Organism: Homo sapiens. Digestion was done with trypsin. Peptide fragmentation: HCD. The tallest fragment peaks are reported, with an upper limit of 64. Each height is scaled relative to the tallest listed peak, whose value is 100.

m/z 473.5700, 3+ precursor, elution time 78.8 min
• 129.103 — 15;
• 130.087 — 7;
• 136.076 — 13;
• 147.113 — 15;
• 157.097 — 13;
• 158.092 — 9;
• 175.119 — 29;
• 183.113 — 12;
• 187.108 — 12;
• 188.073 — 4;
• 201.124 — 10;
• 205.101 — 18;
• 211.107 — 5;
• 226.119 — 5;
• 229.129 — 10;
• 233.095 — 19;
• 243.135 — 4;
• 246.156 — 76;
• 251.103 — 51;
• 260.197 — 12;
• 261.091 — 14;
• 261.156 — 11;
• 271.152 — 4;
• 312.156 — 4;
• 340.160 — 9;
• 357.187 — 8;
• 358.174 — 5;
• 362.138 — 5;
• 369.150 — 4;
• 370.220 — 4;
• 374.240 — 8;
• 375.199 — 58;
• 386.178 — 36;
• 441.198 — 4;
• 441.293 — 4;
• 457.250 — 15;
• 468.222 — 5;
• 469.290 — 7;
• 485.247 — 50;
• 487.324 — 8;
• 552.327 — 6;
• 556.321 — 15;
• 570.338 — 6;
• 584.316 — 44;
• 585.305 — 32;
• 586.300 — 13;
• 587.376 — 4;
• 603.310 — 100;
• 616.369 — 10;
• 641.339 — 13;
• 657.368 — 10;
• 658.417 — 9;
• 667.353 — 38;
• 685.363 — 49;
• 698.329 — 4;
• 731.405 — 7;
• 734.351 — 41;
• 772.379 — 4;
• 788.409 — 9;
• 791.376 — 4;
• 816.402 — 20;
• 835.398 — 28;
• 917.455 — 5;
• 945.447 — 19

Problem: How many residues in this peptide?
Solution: 12 residues.

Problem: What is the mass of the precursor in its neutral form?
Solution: Neutral mass = 3 × (m/z − 1.00728) = 1417.688 Da.

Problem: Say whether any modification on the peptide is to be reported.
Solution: None.

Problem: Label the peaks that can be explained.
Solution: 175.119 -> y1 +R; 246.156 -> y2 +A; 375.199 -> y3 +E; 603.310 -> y5 +EV; 734.351 -> y6 +M; 835.398 -> y7 +T; 386.178 -> b3 +DNR; 485.247 -> b4 +V; 584.316 -> b5 +V; 685.363 -> b6 +T; 816.402 -> b7 +M; 945.447 -> b8 +E; 158.092 -> y1-NH3; 229.129 -> y2-NH3; 357.187 -> y3-H2O; 358.174 -> y3-NH3; 585.305 -> y5-H2O; 369.150 -> b3-NH3; 468.222 -> b4-NH3; 667.353 -> b6-H2O; 457.250 -> a4; 556.321 -> a5; 657.368 -> a6; 788.409 -> a7; 917.455 -> a8; 183.113 -> internal-VT-H2O; 201.124 -> internal-VT; 205.101 -> internal-TM-CO; 233.095 -> internal-TM; 261.091 -> internal-ME; 271.152 -> internal-NR; 362.138 -> internal-TME; 370.220 -> internal-NRV; 469.290 -> internal-NRVV

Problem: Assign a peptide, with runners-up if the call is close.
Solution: DNRVVTMEVEAR, probability 90%

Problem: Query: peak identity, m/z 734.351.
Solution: Peak at m/z 734.351, assigned y6: the last 6 residues (MEVEAR), charge 1+.

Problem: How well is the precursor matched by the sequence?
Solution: The computed m/z is 473.5734; the error is therefore -7.2 ppm.

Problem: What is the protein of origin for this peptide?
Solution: Copine-1 (CPNE1, Q99829), residues 136 to 147.

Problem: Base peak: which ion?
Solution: m/z 603.310 is labelled y5, which refers to the last 5 residues (EVEAR), charge 1+.